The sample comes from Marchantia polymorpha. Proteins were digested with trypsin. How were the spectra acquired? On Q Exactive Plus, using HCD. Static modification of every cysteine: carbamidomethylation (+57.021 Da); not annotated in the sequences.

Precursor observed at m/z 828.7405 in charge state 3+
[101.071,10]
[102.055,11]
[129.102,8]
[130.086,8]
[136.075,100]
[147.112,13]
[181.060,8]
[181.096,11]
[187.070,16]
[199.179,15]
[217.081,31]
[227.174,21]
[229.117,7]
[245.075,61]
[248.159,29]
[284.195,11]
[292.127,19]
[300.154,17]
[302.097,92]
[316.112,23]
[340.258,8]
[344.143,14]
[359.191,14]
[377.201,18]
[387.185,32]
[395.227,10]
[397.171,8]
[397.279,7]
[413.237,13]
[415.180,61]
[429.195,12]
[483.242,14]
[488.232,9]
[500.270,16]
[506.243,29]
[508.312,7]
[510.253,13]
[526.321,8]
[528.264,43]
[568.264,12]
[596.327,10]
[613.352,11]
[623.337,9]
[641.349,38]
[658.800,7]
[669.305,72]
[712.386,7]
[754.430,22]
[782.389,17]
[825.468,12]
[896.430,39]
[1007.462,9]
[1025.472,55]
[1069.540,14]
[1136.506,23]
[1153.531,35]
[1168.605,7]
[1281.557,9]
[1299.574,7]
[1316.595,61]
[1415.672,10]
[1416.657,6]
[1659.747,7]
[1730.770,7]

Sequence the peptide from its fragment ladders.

The precursor appears at m/z 828.7405 with charge 3+; its neutral mass is 2483.200 Da.

Start at 19.018 (water plus a proton) and follow the y series from the C-terminus:
y1 147.112: +128.094 = K
y2 248.159: +101.047 = T
y3 377.201: +129.042 = E
y4 506.243: +129.042 = E
y5 669.305: +163.062 = Y
y6 782.389: +113.084 = L/I
y7 896.430: +114.041 = N
y8 1025.472: +129.042 = E
y9 1153.531: +128.059 = Q
y10 1316.595: +163.064 = Y
y11 1415.672: +99.077 = V
y? 1730.770: +315.098 = an unread stretch
From the last y ion to the intact peptide (MH+): 753.44 = an unread stretch

b series | from N-terminus | start H+ (1.007):
b2 245.075: +244.068 = possibly D + E
b3 302.097: +57.022 = G
b4 415.180: +113.083 = L/I
b5 528.264: +113.084 = L/I
b6 641.349: +113.085 = L/I
b7 754.430: +113.081 = L/I
b8 825.468: +71.038 = A
b10 1069.540: +244.072 = possibly D + E, or M(+15.99) + P
b11 1168.605: +99.065 = V

Partial sequence: {244.068}GLLLLA{244.072}VYQENLYEETK. L = Leu or Ile.

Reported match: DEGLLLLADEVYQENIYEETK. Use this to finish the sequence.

The gap of 244.068 is DE, calculated 244.070.
The gap of 244.072 is DE, calculated 244.070.
The peptide's calculated mass is 2483.196 Da.

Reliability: confident
Interpreted peaks:
101.071: imm. Q
102.055: imm. E
129.102: y1-H2O
130.086: y1-NH3
136.075: imm. Y
147.112: y1
187.070: internal EG
199.179: internal LL-CO
217.081: a2
227.174: internal LL
229.117: internal EV
245.075: b2
248.159: y2
284.195: internal GLL
292.127: internal YQ
300.154: internal EGL
302.097: b3
316.112: internal ADE
340.258: internal LLL
344.143: internal DEV
359.191: y3-H2O
377.201: y3
387.185: a4
397.171: b4-H2O
397.279: internal GLLL
413.237: internal EGLL
415.180: b4
429.195: internal LADE
488.232: y4-H2O
500.270: a5
506.243: y4
510.253: b5-H2O
528.264: b5
568.264: y9-H2O^2
613.352: a6
623.337: b6-H2O
641.349: b6
658.800: y10^2
669.305: y5
754.430: b7
782.389: y6
825.468: b8
896.430: y7
1007.462: y8-H2O
1025.472: y8
1069.540: b10
1136.506: y9-NH3
1153.531: y9
1168.605: b11
1299.574: y10-NH3
1316.595: y10
1415.672: y11
1730.770: y14